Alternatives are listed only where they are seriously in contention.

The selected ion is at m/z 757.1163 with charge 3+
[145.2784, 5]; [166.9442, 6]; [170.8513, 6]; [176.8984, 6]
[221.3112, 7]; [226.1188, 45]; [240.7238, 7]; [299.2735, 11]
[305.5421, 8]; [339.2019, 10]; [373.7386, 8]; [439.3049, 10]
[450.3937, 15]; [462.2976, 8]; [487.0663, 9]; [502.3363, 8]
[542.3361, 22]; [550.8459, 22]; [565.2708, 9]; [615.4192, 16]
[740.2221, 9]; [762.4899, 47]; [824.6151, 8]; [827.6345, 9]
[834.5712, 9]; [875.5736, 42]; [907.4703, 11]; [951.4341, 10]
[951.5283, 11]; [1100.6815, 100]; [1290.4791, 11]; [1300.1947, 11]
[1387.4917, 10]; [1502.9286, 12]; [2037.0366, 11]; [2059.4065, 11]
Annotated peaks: 502.34 -> y4, 615.42 -> y5, 762.49 -> y6, 875.57 -> y7, 1100.68 -> y9, 550.85 -> y9^2, 542.34 -> b5, 226.12 -> int(PQ), 339.20 -> int(IPQ)
Best match: AIMLLLNGETIPQLFITIIR
P(correct): 0.90
Modifications: none; Formula: C106H181N25O27S; Error: -0.4 ppm; Bond coverage: 6 of 19; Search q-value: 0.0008; Observed mass: 2268.327 Da; Order taken from the database: A1-L5, L6-I11, P12-Q13, T17-R20

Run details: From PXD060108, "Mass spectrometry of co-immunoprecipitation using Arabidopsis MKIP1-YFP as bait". Sample organism: Arabidopsis thaliana. Soluble leaf proteins immunoprecipitated with anti-YFP µMACS beads; TCA precipitation, microwave trypsin digestion, optional Phoenix cleanup; nanoAcquity C18 90-min gradient, Q Exactive DDA top12 HCD; MaxQuant. Digestion was done with trypsin. What were the spectra measured on? Q Exactive. The software merged each recognised isotope cluster into one peak at charge 1.